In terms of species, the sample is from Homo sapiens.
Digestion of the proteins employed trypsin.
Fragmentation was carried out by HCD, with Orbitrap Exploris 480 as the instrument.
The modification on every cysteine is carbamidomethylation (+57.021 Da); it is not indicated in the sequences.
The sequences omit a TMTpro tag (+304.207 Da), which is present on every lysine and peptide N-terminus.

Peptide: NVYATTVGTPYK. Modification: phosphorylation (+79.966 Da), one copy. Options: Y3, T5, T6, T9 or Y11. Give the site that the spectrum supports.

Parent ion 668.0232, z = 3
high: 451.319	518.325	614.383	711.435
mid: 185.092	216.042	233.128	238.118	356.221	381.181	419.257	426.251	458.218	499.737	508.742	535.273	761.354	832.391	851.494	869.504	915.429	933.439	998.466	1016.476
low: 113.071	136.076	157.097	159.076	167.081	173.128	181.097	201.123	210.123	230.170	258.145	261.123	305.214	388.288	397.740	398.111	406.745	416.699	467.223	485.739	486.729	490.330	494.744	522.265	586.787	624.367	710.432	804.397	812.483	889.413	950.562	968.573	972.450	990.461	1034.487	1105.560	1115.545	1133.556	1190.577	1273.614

With the modification at Y3, the peptide reads NVY[+79.9663]ATTVGTPYK. Compatible with b3 at 761.354 and b4 at 832.391: Y3. Not compatible: T5. b3 at 761.354, b4 at 832.391 and b5 at 933.439: consistent with Y3, not with T6. The signal assigned to b3 at 761.354, b4 at 832.391 and y5 at 869.504 is compatible with Y3 and not with T9.

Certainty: near certain, 99%
Peak annotations: 451.319 -> y1 | 614.383 -> y2 | 711.435 -> y3 | 356.221 -> y3(2+) | 812.483 -> y4 | 406.745 -> y4(2+) | 869.504 -> y5 | 968.573 -> y6 | 419.257 -> b1 | 518.325 -> b2 | 761.354 -> b3 | 832.391 -> b4 | 933.439 -> b5 | 1034.487 -> b6 | 1133.556 -> b7 | 1190.577 -> b8 | 397.740 -> y4-H2O(2+) | 851.494 -> y5-H2O | 426.251 -> y5-H2O(2+) | 950.562 -> y6-H2O | 915.429 -> b5-H2O | 1016.476 -> b6-H2O | 1115.545 -> b7-H2O | 1273.614 -> b9-H2O | 490.330 -> a2 | 804.397 -> a4 | 1105.560 -> a7 | 157.097 -> internal VG | 159.076 -> internal GT | 173.128 -> internal TV-CO | 201.123 -> internal TV | 233.128 -> internal PY-CO | 258.145 -> internal TVG | 261.123 -> internal PY | 136.076 -> Y immonium | 216.042 -> Y(ph) immonium | 305.214 -> tag ion